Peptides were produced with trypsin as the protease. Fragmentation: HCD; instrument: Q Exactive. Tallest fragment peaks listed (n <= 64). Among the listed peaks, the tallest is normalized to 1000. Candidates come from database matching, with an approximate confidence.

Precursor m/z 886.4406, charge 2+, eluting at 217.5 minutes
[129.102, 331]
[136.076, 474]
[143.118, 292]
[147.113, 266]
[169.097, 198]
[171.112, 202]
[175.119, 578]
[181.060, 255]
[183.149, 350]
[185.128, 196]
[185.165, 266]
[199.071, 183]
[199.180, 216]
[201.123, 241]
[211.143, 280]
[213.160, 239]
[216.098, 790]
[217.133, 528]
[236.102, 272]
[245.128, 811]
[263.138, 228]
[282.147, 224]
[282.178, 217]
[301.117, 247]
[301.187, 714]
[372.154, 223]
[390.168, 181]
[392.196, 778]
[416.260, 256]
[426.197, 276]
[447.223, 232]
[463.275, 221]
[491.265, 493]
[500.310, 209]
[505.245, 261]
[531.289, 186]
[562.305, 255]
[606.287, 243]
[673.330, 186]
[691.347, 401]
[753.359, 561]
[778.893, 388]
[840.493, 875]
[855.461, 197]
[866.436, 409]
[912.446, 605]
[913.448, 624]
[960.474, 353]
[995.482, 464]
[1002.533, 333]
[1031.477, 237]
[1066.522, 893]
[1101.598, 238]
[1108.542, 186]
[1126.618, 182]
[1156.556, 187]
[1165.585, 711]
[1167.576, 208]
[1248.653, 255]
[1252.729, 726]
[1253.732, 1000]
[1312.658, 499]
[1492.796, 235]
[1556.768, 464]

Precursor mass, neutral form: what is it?
First m/z − 1.00728, then × 2: 1770.867 Da.

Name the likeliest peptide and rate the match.
SQPFFVAEIFTGM[Oxidation]PGK 0.99

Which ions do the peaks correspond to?
- 129.102: y1-H2O
- 147.113: y1
- 199.071: b2-NH3
- 216.098: b2
- 301.187: y3
- 392.196: internal PFF
- 447.223: internal FVAE
- 491.265: internal PFFV
- 505.245: y5
- 562.305: internal PFFVA
- 606.287: y6
- 691.347: internal PFFVAE
- 753.359: y7
- 778.893: y14^2
- 866.436: y8
- 995.482: y9
- 1066.522: y10
- 1101.598: y11-CH4SO
- 1165.585: y11
- 1248.653: y12-CH4SO
- 1312.658: y12
- 1556.768: y14

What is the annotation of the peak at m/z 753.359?
m/z 753.359 represents y7, namely the last 7 residues (FTGMPGK), charge 1+.

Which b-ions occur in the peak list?
b2.

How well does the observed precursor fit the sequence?
Theoretical m/z = 886.4398, thus error = +0.9 ppm.

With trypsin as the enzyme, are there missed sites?
Zero missed sites.